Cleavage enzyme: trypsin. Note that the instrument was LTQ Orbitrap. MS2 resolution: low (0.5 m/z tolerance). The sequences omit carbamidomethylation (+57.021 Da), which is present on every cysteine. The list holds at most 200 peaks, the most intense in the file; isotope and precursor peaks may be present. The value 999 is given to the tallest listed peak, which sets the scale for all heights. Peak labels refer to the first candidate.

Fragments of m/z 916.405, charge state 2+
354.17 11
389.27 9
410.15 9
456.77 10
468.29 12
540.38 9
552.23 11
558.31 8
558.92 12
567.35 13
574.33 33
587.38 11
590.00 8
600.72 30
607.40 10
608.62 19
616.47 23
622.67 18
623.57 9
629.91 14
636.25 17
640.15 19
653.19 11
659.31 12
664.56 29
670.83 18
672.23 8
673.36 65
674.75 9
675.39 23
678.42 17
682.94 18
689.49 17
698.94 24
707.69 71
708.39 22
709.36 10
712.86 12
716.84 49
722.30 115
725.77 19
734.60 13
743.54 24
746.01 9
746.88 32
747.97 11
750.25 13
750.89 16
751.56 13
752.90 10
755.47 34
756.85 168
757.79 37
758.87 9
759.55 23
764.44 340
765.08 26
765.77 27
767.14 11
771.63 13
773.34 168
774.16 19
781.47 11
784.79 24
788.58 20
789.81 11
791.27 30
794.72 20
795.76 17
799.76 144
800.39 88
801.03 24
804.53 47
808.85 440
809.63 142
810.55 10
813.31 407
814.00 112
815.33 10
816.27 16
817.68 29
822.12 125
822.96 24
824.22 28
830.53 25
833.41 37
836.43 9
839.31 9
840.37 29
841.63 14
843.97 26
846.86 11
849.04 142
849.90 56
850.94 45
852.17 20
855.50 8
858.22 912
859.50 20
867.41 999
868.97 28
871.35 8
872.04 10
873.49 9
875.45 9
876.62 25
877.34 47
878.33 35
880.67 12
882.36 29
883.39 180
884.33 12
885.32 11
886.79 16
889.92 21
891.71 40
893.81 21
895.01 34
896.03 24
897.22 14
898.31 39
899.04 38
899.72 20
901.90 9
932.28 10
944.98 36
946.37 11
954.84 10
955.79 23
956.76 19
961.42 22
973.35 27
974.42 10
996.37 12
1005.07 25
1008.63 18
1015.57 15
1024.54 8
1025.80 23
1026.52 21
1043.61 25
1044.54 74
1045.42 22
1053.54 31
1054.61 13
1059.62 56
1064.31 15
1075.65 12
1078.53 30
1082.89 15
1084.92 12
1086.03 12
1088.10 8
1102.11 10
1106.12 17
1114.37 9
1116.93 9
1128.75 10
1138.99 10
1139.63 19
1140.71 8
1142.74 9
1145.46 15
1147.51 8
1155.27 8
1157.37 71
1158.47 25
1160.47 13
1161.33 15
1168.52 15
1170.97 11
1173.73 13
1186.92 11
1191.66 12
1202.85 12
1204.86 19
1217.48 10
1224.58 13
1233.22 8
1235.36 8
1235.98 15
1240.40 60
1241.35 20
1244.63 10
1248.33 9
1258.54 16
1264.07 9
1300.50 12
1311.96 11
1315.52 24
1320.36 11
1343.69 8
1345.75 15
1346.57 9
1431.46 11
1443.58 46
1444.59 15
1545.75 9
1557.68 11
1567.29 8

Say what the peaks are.
574.33 y6, 675.39 y7, 722.30 b13++, 756.85 b14-H2O++, 773.34 b15-H3PO4++, 808.85 b16-H3PO4++, 813.31 b15-H2O++, 840.37 b7-H2O, 849.04 b16-H2O++, 858.22 b7, 867.41 precursor-H3PO4++, 973.35 b8, 974.42 b8 isotope, 1157.37 b10, 1158.47 b10 isotope, 1240.40 b11-H2O, 1241.35 b11-H2O isotope, 1315.52 b12, 1443.58 b13, 1444.59 b13 isotope

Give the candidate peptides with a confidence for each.
DGS[+79.9663]MHLHDALTGQSIAV
Confidence: 99%

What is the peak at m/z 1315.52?
Assignment for m/z 1315.52: b12, i.e. the first 12 residues (DGSMHLHDALTG), charge 1+.